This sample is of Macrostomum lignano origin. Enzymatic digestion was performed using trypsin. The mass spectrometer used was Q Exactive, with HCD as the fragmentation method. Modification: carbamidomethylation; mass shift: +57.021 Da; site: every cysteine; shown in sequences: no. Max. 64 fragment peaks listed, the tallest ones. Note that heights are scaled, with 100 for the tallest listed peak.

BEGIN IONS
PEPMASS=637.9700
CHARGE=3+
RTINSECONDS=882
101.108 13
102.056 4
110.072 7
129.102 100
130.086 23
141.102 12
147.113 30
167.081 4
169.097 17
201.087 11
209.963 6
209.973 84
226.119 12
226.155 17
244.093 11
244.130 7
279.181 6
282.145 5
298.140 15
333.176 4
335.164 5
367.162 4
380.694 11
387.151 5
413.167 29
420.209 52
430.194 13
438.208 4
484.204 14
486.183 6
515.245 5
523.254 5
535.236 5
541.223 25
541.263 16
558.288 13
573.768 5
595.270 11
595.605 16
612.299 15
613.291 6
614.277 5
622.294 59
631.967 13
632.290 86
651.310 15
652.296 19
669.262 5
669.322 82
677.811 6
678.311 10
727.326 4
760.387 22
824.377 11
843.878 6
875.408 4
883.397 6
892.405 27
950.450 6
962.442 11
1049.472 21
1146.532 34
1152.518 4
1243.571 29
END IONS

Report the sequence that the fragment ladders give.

The uncharged mass of the precursor at m/z 637.9700 (3+) is 1910.888 Da.

The y ions, taken from the C-terminus, build up from water plus a proton (19.018):
y1 147.113: +128.095 = K
y? 333.176: +186.063 = a gap that may be W, or A + D, or E + G (this step gives no order)
y? 420.209: +87.033 = S
y? 535.236: +115.027 = D
y? 632.290: +97.054 = P
y? 760.387: +128.097 = K
y? 875.408: +115.021 = D
y? 962.442: +87.034 = S
y? 1049.472: +87.030 = S
y? 1146.532: +97.060 = P
y? 1243.571: +97.039 = P
From the last y ion to the intact peptide (MH+): 668.32 = a gap of unknown composition

b-ion series, N-terminus onward, starting at 1.007 (a proton):
b2 226.155: +225.148 = a gap that may be K + P (this step gives no order)
b? 541.263: +315.108 = a gap that may be E + W (this step gives no order)
b? 669.322: +128.059 = Q
b? 950.450: +281.128 = a gap of unknown composition
b? 1152.518: +202.068 = a gap that may be A + M, or D + S (this step gives no order)

Result: [225.148 Da][315.108 Da]QPPSSDKPDS[186.063 Da]K, incomplete where a mass is shown.

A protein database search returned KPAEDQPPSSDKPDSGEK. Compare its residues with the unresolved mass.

225.148 = KP (calculated 225.148)
315.108 = AED (calculated 315.107)
186.063 = GE (calculated 186.064)
Its calculated mass is 1910.886 Da, and the precursor gives 1910.888.

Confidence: near certain, 99%
Fragment ions: a1 at 101.108; imm E at 102.056; y1-H2O at 129.102; y1-NH3 at 130.086; internal PA-CO at 141.102; y1 at 147.113; internal PA at 169.097; internal AE at 201.087; internal QP at 226.119; b2 at 226.155; internal DQ at 244.093; internal DK at 244.130; b3-H2O at 279.181; internal PPS at 282.145; internal PAE at 298.140; y3 at 333.176; b6^2 at 335.164; y7^2 at 380.694; internal PSSD at 387.151; internal PAED at 413.167; y4 at 420.209; y8^2 at 438.208; internal PPSSD at 484.204; internal PDSGE at 486.183; internal PSSDK at 515.245; b5-H2O at 523.254; y5 at 535.236; internal PAEDQ at 541.223; b5 at 541.263; y11^2 at 573.768; y17^3 at 595.270; y17^3 13C at 595.605; internal PPSSDK at 612.299; y12-H2O^2 at 613.291; y6-H2O at 614.277; y12^2 at 622.294; prec-H2O^3 at 631.967; y6 at 632.290; b6-H2O at 651.310; b6-NH3 at 652.296; b6 at 669.322; y13-NH3^2 at 677.811; y13-NH3^2 13C at 678.311; y7 at 760.387; y16^2 at 843.878; y8 at 875.408; b17^2 at 883.397; y17^2 at 892.405; b9 at 950.450; y9 at 962.442; y10 at 1049.472; y11 at 1146.532; b11 at 1152.518; y12 at 1243.571